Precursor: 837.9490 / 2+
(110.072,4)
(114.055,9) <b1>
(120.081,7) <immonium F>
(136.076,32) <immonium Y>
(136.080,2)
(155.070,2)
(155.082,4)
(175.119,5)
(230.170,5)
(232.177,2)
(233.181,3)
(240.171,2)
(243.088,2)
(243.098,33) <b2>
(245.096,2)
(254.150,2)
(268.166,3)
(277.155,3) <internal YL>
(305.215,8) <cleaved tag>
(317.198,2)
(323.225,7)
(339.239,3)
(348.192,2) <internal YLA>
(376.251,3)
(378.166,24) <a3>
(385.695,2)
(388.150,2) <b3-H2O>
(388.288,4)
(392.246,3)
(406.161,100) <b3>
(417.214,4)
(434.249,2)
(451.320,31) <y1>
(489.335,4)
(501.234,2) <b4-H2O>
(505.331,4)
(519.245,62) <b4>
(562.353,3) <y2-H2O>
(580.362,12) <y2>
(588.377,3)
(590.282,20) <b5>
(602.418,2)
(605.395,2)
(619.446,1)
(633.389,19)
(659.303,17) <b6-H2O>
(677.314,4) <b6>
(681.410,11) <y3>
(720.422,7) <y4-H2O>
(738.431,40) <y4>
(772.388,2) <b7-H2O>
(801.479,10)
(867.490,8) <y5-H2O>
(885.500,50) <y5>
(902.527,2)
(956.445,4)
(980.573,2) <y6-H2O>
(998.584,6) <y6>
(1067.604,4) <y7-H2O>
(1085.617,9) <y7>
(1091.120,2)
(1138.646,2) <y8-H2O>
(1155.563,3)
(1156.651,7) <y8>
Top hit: (ac)-AEYLASIFGTEK(tmtpro) [confident]
Modified residues: acetylation on the N-terminus and a TMTpro tag on K12
Formula: C71[13C]7H120N14[15N]2O24
Calculated monoisotopic mass: 1673.8837 Da
Error: -0.1 ppm
Explained intensity: 81%
Cleavages seen: 11 of 11
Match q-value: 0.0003
Species: Python bivittatus
Stretches of unproven order: none

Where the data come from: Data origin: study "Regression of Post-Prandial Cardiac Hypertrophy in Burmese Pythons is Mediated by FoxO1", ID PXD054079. Sample species: Python bivittatus. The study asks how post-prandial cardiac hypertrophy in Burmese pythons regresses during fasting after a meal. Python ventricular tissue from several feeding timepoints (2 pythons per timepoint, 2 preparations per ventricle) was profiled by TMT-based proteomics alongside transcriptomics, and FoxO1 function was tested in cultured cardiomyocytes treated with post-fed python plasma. The sample: material: heart ventricle tissue; mixed: pooled feeding timepoints (TMT multiplex). For digestion, trypsin was used. The experiment used Q Exactive HF-X as its mass spectrometer. Peaks come from MaxQuant's processed lists, in which most multiply charged fragments are given as 1+.